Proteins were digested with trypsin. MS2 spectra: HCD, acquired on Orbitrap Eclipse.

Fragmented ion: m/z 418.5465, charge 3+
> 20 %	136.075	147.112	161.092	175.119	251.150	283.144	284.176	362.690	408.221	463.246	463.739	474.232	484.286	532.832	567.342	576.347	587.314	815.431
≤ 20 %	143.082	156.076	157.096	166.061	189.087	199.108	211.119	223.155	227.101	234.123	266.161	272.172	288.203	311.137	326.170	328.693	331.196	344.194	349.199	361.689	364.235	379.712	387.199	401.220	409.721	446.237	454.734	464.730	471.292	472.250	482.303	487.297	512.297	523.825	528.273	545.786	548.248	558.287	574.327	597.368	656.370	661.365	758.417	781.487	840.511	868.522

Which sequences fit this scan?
{"YFQGPSSSKPR": "secure"}

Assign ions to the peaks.
136.08: immonium Y; 175.12: y1; 272.17: y2; 283.14: a2; 311.14: b2; 379.71: y7++; 408.22: y8++; 463.25: y9-H2O++; 463.74: y9-NH3++; 472.25: y9++; 487.30: y4; 545.79: y10++; 574.33: y5; 661.37: y6; 758.42: y7; 815.43: y8